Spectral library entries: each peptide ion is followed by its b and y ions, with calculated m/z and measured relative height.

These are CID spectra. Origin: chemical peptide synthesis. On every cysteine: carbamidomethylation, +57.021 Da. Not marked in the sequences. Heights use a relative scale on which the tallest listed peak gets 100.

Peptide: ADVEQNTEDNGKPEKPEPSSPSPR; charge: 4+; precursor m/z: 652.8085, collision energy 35
- 187.071 : 1 b2
- 272.148 : 1 y5²⁺
- 272.172 : 1 y2
- 286.140 : 5 b3
- 359.204 : 1 y3
- 361.193 : 1 y10³⁺
- 364.190 : 2 y7²⁺
- 404.207 : 1 y11³⁺
- 415.182 : 8 b4
- 456.257 : 2 y4
- 477.238 : 2 y9²⁺
- 479.256 : 1 y13³⁺
- 498.263 : 1 y14³⁺
- 536.278 : 7 y15³⁺
- 541.285 : 2 y10²⁺
- 543.241 : 7 b5
- 543.289 : 7 y5
- 552.588 : 1 b15³⁺
- 574.620 : 10 y16³⁺
- 605.807 : 1 y11²⁺
- 617.634 : 11 y17³⁺
- 654.333 : 1 y12²⁺
- 657.284 : 1 b6
- 718.326 : 1 b20³⁺
- 718.381 : 1 y13²⁺
- 727.373 : 9 y7
- 732.017 : 72 y20³⁺
- 746.891 : 1 y14²⁺
- 758.332 : 1 b7
- 764.332 : 5 b14²⁺
- 775.031 : 100 y21³⁺
- 779.687 : 1 b22³⁺
- 803.913 : 2 y15²⁺
- 808.054 : 31 y22³⁺
- 812.038 : 1 b23³⁺
- 828.379 : 1 b15²⁺
- 856.416 : 1 y8
- 861.426 : 1 y16²⁺
- 887.374 : 1 b8
- 925.948 : 1 y17²⁺
- 941.427 : 1 b17²⁺
- 953.469 : 4 y9
- 1002.401 : 1 b9
- 1076.985 : 1 b20²⁺
- 1081.564 : 1 y10
- 1097.522 : 1 y20²⁺
- 1116.444 : 1 b10
- 1125.511 : 1 b21²⁺
- 1210.606 : 1 y11
- 1301.560 : 1 b12
- 1307.659 : 1 y12

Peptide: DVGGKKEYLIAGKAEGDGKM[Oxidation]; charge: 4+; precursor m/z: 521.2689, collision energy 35
- 166.053 : 4 y1
- 176.088 : 1 y3²⁺
- 215.103 : 4 b2
- 229.124 : 1 b5²⁺
- 233.602 : 1 y4²⁺
- 238.798 : 1 b7³⁺
- 262.113 : 1 y5²⁺
- 272.124 : 1 b3
- 284.469 : 1 y8³⁺
- 293.152 : 1 b8³⁺
- 293.171 : 1 b6²⁺
- 294.148 : 1 y2
- 303.476 : 1 y9³⁺
- 327.155 : 1 y10³⁺
- 329.146 : 1 b4
- 351.170 : 6 y3
- 357.693 : 1 b7²⁺
- 362.153 : 1 y7²⁺
- 364.850 : 3 y11³⁺
- 392.220 : 1 b11³⁺
- 402.545 : 1 y12³⁺
- 411.228 : 1 b12³⁺
- 426.200 : 2 y8²⁺
- 439.224 : 3 b8²⁺
- 454.711 : 17 y9²⁺
- 457.241 : 3 b5
- 466.197 : 1 y4
- 477.605 : 2 b14³⁺
- 490.229 : 50 y10²⁺
- 495.766 : 7 b9²⁺
- 499.913 : 2 y14³⁺
- 523.218 : 1 y5
- 542.612 : 2 y15³⁺
- 546.771 : 27 y11²⁺
- 552.308 : 4 b10²⁺
- 577.969 : 4 b17³⁺
- 585.310 : 6 y16³⁺
- 585.336 : 6 b6
- 587.827 : 4 b11²⁺
- 603.313 : 8 y12²⁺
- 604.317 : 8 y17³⁺
- 616.338 : 2 b12²⁺
- 623.324 : 100 y18³⁺
- 639.674 : 4 b19³⁺
- 652.261 : 3 y6
- 656.347 : 4 y19³⁺
- 680.385 : 5 b13²⁺
- 684.845 : 4 y13²⁺
- 714.378 : 2 b7
- 723.298 : 5 y7
- 749.366 : 2 y14²⁺
- 780.425 : 1 b15²⁺
- 808.936 : 1 b16²⁺
- 813.414 : 2 y15²⁺
- 851.393 : 1 y8
- 866.449 : 1 b17²⁺
- 877.441 : 2 b8
- 877.461 : 2 y16²⁺
- 894.960 : 2 b18²⁺
- 908.414 : 1 y9
- 934.483 : 1 y18²⁺
- 959.007 : 1 b19²⁺
- 979.451 : 1 y10
- 990.525 : 2 b9
- 1092.535 : 1 y11
- 1103.609 : 1 b10
- 1174.647 : 1 b11
- 1205.620 : 1 y12
- 1231.668 : 1 b12

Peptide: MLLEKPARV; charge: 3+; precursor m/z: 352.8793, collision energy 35
- 118.086 : 1 y1
- 173.116 : 1 y3²⁺
- 221.642 : 4 y4²⁺
- 245.132 : 13 b2
- 274.187 : 1 y2
- 285.690 : 3 y5²⁺
- 308.180 : 2 b5²⁺
- 345.224 : 2 y3
- 350.211 : 1 y6²⁺
- 358.216 : 1 b3
- 392.225 : 1 b7²⁺
- 406.753 : 100 y7²⁺
- 442.277 : 6 y4
- 463.295 : 68 y8²⁺
- 470.276 : 1 b8²⁺
- 487.258 : 1 b4
- 570.372 : 1 y5
- 615.353 : 1 b5
- 699.415 : 1 y6
- 812.499 : 1 y7

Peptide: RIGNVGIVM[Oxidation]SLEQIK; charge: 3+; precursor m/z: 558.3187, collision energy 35
- 164.111 : 1 b3²⁺
- 221.132 : 1 b4²⁺
- 259.153 : 1 y4²⁺
- 260.197 : 3 y2
- 270.192 : 1 b2
- 299.177 : 1 b6²⁺
- 327.214 : 1 b3
- 355.719 : 3 b7²⁺
- 359.211 : 1 y6²⁺
- 388.255 : 3 y3
- 405.253 : 6 b8²⁺
- 432.728 : 5 y7²⁺
- 441.257 : 1 b4
- 478.771 : 19 b9²⁺
- 482.263 : 8 y8²⁺
- 517.298 : 10 y4
- 522.287 : 6 b10²⁺
- 538.805 : 2 y9²⁺
- 540.325 : 7 b5
- 578.829 : 8 b11²⁺
- 597.347 : 4 b6
- 630.382 : 4 y5
- 643.350 : 6 b12²⁺
- 673.871 : 1 y12²⁺
- 702.382 : 1 y13²⁺
- 707.380 : 14 b13²⁺
- 710.431 : 11 b7
- 717.414 : 11 y6
- 758.924 : 1 y14²⁺
- 763.922 : 100 b14²⁺
- 809.499 : 3 b8
- 864.450 : 9 y7
- 956.535 : 1 b9
- 963.518 : 3 y8
- 1043.567 : 1 b10
- 1076.602 : 1 y9
- 1156.651 : 1 b11
- 1285.693 : 1 b12

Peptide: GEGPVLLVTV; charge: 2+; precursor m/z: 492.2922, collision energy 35
- 187.071 : 1 b2
- 219.134 : 21 y2
- 244.093 : 1 b3
- 318.202 : 43 y3
- 341.146 : 3 b4
- 431.286 : 89 y4
- 440.214 : 34 b5
- 544.370 : 41 y5
- 553.298 : 100 b6
- 643.439 : 12 y6
- 666.382 : 63 b7
- 740.492 : 2 y7
- 765.451 : 30 b8
- 797.513 : 1 y8
- 866.498 : 52 b9

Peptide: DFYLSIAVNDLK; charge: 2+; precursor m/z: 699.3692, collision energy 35
- 260.197 : 6 y2
- 263.103 : 7 b2
- 330.190 : 2 y6²⁺
- 375.224 : 4 y3
- 426.166 : 29 b3
- 430.248 : 4 y8²⁺
- 489.267 : 24 y4
- 539.250 : 21 b4
- 568.322 : 31 y10²⁺
- 588.335 : 20 y5
- 626.282 : 33 b5
- 641.856 : 8 y11²⁺
- 659.372 : 100 y6
- 739.366 : 40 b6
- 772.456 : 31 y7
- 810.403 : 10 b7
- 859.488 : 53 y8
- 909.472 : 12 b8
- 972.572 : 16 y9
- 1023.515 : 5 b9
- 1135.636 : 5 y10
- 1138.542 : 3 b10
- 1251.626 : 10 b11
- 1282.704 : 1 y11

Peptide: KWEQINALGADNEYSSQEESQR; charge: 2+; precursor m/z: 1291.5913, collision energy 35
- 390.210 : 5 y3
- 444.224 : 4 b3
- 519.252 : 8 y4
- 572.283 : 2 b4
- 648.295 : 7 y5
- 685.367 : 8 b5
- 735.355 : 1 b13²⁺
- 736.300 : 1 y12²⁺
- 776.353 : 6 y6
- 799.410 : 5 b6
- 800.330 : 2 y14²⁺
- 860.402 : 1 b15²⁺
- 863.385 : 15 y7
- 870.447 : 9 b7
- 892.390 : 1 y16²⁺
- 949.412 : 3 y17²⁺
- 950.417 : 33 y8
- 983.531 : 25 b8
- 1005.954 : 1 y18²⁺
- 1032.469 : 1 b18²⁺
- 1040.552 : 5 b9
- 1069.983 : 1 y19²⁺
- 1111.589 : 9 b10
- 1113.481 : 34 y9
- 1134.504 : 2 y20²⁺
- 1140.506 : 1 b20²⁺
- 1204.536 : 1 b21²⁺
- 1226.616 : 51 b11
- 1227.544 : 30 y21²⁺
- 1242.523 : 10 y10
- 1340.659 : 5 b12
- 1356.566 : 77 y11
- 1469.702 : 9 b13
- 1471.593 : 28 y12
- 1542.630 : 19 y13
- 1599.652 : 100 y14
- 1632.765 : 9 b14
- 1712.736 : 37 y15
- 1719.797 : 4 b15
- 1783.773 : 21 y16
- 1806.829 : 2 b16
- 1897.816 : 32 y17
- 1934.888 : 3 b17

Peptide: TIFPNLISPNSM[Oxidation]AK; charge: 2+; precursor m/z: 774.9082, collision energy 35
- 362.207 : 4 b3
- 365.185 : 1 y3
- 375.676 : 1 y7²⁺
- 432.218 : 1 y8²⁺
- 452.217 : 1 y4
- 459.260 : 1 b4
- 488.760 : 1 y9²⁺
- 545.782 : 1 y10²⁺
- 566.260 : 1 y5
- 573.303 : 1 b5
- 594.308 : 64 y11²⁺
- 663.313 : 12 y6
- 667.842 : 100 y12²⁺
- 686.387 : 11 b6
- 724.384 : 1 y13²⁺
- 750.345 : 46 y7
- 799.471 : 12 b7
- 863.429 : 21 y8
- 886.503 : 3 b8
- 976.513 : 4 y9
- 983.556 : 1 b9
- 1090.556 : 2 y10
- 1097.599 : 1 b10
- 1184.631 : 1 b11
- 1187.609 : 30 y11
- 1331.666 : 1 b12
- 1334.677 : 5 y12
- 1402.703 : 1 b13

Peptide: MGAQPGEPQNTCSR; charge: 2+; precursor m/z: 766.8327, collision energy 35
- 260.106 : 6 b3
- 262.151 : 1 y2
- 388.165 : 18 b4
- 422.182 : 2 y3
- 431.695 : 2 y7²⁺
- 485.218 : 1 b5
- 496.217 : 1 y8²⁺
- 523.229 : 3 y4
- 542.239 : 1 b6
- 573.254 : 20 y10²⁺
- 637.272 : 9 y5
- 637.283 : 9 y11²⁺
- 671.282 : 25 b7
- 701.312 : 1 y13²⁺
- 862.384 : 66 y7
- 896.393 : 2 b9
- 991.426 : 3 y8
- 1010.436 : 2 b10
- 1048.448 : 5 y9
- 1111.484 : 2 b11
- 1145.500 : 100 y10
- 1271.514 : 1 b12
- 1273.559 : 1 y11
- 1344.596 : 1 y12
- 1358.546 : 1 b13
- 1401.618 : 1 y13

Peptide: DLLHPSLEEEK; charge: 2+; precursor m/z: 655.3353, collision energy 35
- 229.118 : 3 b2
- 276.155 : 4 y2
- 324.166 : 1 y5²⁺
- 332.177 : 1 b6²⁺
- 342.202 : 2 b3
- 405.198 : 2 y3
- 416.208 : 1 y7²⁺
- 453.240 : 1 b8²⁺
- 479.261 : 30 b4
- 484.738 : 28 y8²⁺
- 517.761 : 1 b9²⁺
- 534.241 : 1 y4
- 541.280 : 6 y9²⁺
- 576.314 : 1 b5
- 582.283 : 1 b10²⁺
- 597.822 : 11 y10²⁺
- 647.325 : 5 y5
- 663.346 : 1 b6
- 734.357 : 5 y6
- 776.430 : 1 b7
- 831.409 : 100 y7
- 905.473 : 4 b8
- 968.468 : 17 y8
- 1034.515 : 12 b9
- 1081.552 : 2 y9
- 1163.558 : 4 b10
- 1194.636 : 1 y10

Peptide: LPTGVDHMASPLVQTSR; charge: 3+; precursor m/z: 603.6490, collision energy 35
- 175.119 : 1 y1
- 182.103 : 1 y3²⁺
- 211.144 : 8 b2
- 246.132 : 1 y4²⁺
- 262.151 : 3 y2
- 295.666 : 3 y5²⁺
- 312.192 : 2 b3
- 352.208 : 2 y6²⁺
- 360.687 : 2 b7²⁺
- 363.199 : 11 y3
- 369.213 : 3 b4
- 400.735 : 60 y7²⁺
- 426.208 : 10 b8²⁺
- 444.251 : 21 y8²⁺
- 461.726 : 25 b9²⁺
- 468.282 : 2 b5
- 479.769 : 1 y9²⁺
- 491.257 : 50 y4
- 505.242 : 32 b10²⁺
- 545.290 : 10 y10²⁺
- 553.769 : 19 b11²⁺
- 583.309 : 4 b6
- 590.326 : 41 y5
- 610.311 : 5 b12²⁺
- 613.819 : 1 y11²⁺
- 659.845 : 12 b13²⁺
- 671.333 : 5 y12²⁺
- 703.410 : 14 y6
- 720.367 : 15 b7
- 720.867 : 15 y13²⁺
- 723.874 : 7 b14²⁺
- 749.378 : 17 y14²⁺
- 799.901 : 34 y15²⁺
- 800.462 : 100 y7
- 851.408 : 2 b8
- 887.495 : 26 y8
- 922.445 : 10 b9
- 958.532 : 13 y9
- 1009.477 : 25 b10
- 1089.572 : 2 y10
- 1106.530 : 1 b11
- 1219.614 : 3 b12
- 1226.631 : 1 y11
- 1318.682 : 1 b13
- 1341.658 : 1 y12

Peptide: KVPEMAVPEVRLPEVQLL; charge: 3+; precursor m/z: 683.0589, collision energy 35
- 228.171 : 1 b2
- 245.186 : 5 y2
- 325.223 : 1 b3
- 328.675 : 1 b6²⁺
- 373.245 : 3 y3
- 378.210 : 2 b7²⁺
- 426.736 : 1 b8²⁺
- 454.266 : 1 b4
- 472.313 : 1 y4
- 484.300 : 1 y8²⁺
- 491.257 : 1 b9²⁺
- 533.835 : 1 y9²⁺
- 540.792 : 1 b10²⁺
- 585.307 : 1 b5
- 598.356 : 1 y10²⁺
- 618.842 : 5 b11²⁺
- 646.882 : 7 y11²⁺
- 656.344 : 2 b6
- 675.384 : 8 b12²⁺
- 696.417 : 1 y12²⁺
- 698.408 : 4 y6
- 723.911 : 1 b13²⁺
- 755.412 : 6 b7
- 788.432 : 8 b14²⁺
- 797.455 : 1 y14²⁺
- 811.492 : 2 y7
- 837.966 : 24 b15²⁺
- 852.465 : 1 b8
- 901.995 : 100 b16²⁺
- 910.503 : 1 y16²⁺
- 958.537 : 28 b17²⁺
- 967.594 : 1 y8
- 981.507 : 1 b9
- 1066.662 : 1 y9
- 1080.576 : 1 b10
- 1236.677 : 1 b11
- 1292.757 : 1 y11
- 1349.761 : 1 b12